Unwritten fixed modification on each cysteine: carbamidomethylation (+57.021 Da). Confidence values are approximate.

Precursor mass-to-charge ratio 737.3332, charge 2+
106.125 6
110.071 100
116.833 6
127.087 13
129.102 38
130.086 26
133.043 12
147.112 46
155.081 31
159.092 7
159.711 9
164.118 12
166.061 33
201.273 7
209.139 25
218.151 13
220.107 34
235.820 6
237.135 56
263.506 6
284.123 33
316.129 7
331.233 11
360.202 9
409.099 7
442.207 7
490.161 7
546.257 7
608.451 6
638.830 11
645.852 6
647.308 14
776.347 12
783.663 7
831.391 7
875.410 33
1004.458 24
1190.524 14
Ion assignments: 360.20 y3, 546.26 y5, 647.31 y6, 776.35 y7, 875.41 y8, 1004.46 y9, 1190.52 y10, 155.08 b2, 284.12 b3, 127.09 a2, 159.09 imm(W)
Top hit: GPEWEVETGEGQR, probability 99%
Modifications: none; Formula: C62H92N18O24; Calculated mass: 1472.6532 Da; Bond coverage: 8 of 12; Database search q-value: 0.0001; Source protein: A disintegrin and metalloproteinase with thrombospondin motifs 8 (ADAMTS8, Q9UP79); Protein positions: 164-176

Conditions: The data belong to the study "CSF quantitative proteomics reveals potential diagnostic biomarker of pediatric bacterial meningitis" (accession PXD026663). In terms of species, the sample is from Homo sapiens. Sample conditions: material: cerebrospinal fluid. Proteolysis: trypsin. Instrument for these spectra: Q Exactive. Charge deconvolution was applied to those fragments whose charge was readable.